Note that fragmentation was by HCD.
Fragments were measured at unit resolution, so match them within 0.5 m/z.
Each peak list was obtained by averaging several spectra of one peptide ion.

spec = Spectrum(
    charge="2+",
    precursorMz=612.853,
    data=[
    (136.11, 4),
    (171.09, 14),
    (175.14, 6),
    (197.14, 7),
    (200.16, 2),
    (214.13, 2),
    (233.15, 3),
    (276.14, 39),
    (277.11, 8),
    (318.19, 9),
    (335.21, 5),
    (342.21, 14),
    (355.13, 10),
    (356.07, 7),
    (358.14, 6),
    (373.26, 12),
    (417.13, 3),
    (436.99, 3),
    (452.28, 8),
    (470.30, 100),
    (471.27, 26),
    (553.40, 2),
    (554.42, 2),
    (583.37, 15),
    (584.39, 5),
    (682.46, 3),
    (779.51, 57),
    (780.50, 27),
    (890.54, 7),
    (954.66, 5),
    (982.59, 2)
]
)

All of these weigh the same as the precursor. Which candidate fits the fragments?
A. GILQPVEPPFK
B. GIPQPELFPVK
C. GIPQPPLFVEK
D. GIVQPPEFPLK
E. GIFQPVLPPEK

The answer is E.

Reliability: 99%
What each peak is: b2 = 171.09; y2 = 276.14; b3 = 318.19; y3-H2O = 355.13; y3 = 373.26; y4-H2O = 452.28; y4 = 470.30; y4 isotope = 471.27; y5 = 583.37; y6 = 682.46; y7 = 779.51; y7 isotope = 780.50; y8-NH3 = 890.54